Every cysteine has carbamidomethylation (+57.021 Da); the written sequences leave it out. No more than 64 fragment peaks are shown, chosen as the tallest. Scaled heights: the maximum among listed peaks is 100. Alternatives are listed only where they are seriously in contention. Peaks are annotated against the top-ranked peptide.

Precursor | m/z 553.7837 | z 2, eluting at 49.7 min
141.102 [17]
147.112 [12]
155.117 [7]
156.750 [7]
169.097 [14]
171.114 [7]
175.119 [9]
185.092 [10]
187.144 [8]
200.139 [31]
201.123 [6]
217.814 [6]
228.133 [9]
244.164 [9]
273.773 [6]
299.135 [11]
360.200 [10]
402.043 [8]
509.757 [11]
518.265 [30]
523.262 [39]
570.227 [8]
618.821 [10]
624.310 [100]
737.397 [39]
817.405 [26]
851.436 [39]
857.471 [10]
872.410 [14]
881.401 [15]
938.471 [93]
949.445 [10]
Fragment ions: y1 +R at 175.12; y3 +QG at 360.20; y4 +Y at 523.26; y5 +T at 624.31; y6 +L at 737.40; y7 +N at 851.44; y8 +S at 938.47; y9²⁺ +P at 518.27; b2 +AP at 169.10; y9-NH3²⁺ at 509.76; a2 at 141.10; a3 at 228.13; internal-PS at 185.09; internal-PSN at 299.14
First choice: APSNLTYQGR (high, 99%)
Modifications: none; Molecular formula: C47H75N15O16; Calculated monoisotopic mass: 1105.5516 Da; Error: +1.1 ppm; Intensity explained: 68%; Backbone bonds with an ion: 8 of 9; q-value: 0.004; Peptide ends: one end was not made by the enzyme; Stretches of unproven order: Q8-G9

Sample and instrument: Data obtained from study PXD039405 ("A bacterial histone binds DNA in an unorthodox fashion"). Sample details: organism: Bdellovibrio bacteriovorus; material: cells; extract: whole cell extract; method: Q Exactive, HCD, 120 min gradient. The peptides come from proteins digested with trypsin. MS/MS fragmentation: HCD.